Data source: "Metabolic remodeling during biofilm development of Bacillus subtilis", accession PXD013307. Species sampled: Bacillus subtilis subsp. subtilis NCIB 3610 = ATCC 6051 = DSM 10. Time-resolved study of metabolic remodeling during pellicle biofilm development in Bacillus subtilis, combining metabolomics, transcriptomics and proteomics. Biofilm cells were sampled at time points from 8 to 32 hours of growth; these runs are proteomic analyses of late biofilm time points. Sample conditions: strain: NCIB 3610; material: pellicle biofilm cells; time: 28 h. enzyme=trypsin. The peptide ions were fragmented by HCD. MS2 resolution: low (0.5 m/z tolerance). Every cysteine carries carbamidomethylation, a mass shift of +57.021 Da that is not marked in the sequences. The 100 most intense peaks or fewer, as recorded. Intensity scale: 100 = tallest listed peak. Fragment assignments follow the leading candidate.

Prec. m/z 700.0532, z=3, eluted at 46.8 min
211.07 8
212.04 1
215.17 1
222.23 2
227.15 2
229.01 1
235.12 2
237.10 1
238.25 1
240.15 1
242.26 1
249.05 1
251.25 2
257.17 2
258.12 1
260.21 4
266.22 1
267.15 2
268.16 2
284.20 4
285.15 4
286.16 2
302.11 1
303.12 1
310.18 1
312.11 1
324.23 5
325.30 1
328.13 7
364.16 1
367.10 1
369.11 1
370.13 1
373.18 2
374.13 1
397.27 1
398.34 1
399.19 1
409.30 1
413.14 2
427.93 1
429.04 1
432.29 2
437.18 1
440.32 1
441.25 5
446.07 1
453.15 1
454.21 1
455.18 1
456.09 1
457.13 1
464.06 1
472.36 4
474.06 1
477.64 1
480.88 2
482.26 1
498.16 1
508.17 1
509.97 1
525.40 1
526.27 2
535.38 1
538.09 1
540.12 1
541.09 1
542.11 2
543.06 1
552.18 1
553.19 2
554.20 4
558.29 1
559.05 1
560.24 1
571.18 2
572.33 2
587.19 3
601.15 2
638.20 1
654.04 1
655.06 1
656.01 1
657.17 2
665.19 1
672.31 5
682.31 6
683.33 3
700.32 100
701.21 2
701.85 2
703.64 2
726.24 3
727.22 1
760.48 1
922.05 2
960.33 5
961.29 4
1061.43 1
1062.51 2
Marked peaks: y3 = 409.30, y4 = 540.12, y5 = 726.24, y7 = 960.33, y8 = 1061.43, b2 = 257.17, y5 isotope = 727.22, y7 isotope = 961.29
Top hit: KKPIIITGWTPHWMFSR
Probability correct: 0.90
PTMs: none | Elemental formula: C101H152N26O21S | Share of listed intensity explained: 7% | Bonds covered: 6 of 16 | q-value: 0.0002 | Species: Bacillus subtilis | Neutral mass: 2097.138 Da | Order not shown by the fragments: P3-W9, P11-H12, F15-R17